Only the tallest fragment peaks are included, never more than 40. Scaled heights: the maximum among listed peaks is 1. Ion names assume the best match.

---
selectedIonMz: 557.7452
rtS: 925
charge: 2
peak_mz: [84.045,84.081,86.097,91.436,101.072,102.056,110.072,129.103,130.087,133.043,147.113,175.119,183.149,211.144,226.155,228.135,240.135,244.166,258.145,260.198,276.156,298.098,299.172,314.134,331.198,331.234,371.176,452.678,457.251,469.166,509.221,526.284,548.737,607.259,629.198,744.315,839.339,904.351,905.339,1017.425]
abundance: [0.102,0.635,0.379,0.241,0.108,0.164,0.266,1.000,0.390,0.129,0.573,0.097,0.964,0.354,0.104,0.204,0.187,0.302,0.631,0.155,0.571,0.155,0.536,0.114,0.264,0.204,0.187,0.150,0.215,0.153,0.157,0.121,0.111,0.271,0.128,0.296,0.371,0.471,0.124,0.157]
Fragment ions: imm. E-18 (84.045), imm. K-17 (84.081), imm. L/I (86.097), imm. E (102.056), imm. H (110.072), y1-18 (129.103), y1-17 (130.087), imm. C(cam) (133.043), y1 (147.113), a2 (183.149), b2 (211.144), y2-18 (258.145), y2 (276.156), C[+57.0215]H internal (298.098), b3 (371.176), y7(2+) (452.678), HSED internal (469.166), y8(2+) (509.221), p-18(2+) (548.737), y5 (607.259), y6 (744.315), b7 (839.339), y7 (904.351), y8 (1017.425)
Ranked matches:
- PLC[+57.0215]HSEDEK (99%)
PTMs: carbamidomethylation on C3
Error: -0.2 ppm
Intensity explained: 74%
Source protein: Stromal interaction molecule 1 (Stim1, P70302)
Residues: 54-62
Residues the ladder does not order: S5-D7

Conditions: The analysed material came from Mus musculus. Streptavidin bead pull-down of biotinylated proteins from TurboID-MFN2 expressing cells; LC-MS/MS on Q Exactive. Recorded for this sample: strain: B16F10; material: cells; genotype: stable expression of TurboID-MFN2; extract: streptavidin pull-down of biotinylated proteins. Digestion: trypsin. The fragmentation method was HCD, and the measurements were made on Q Exactive.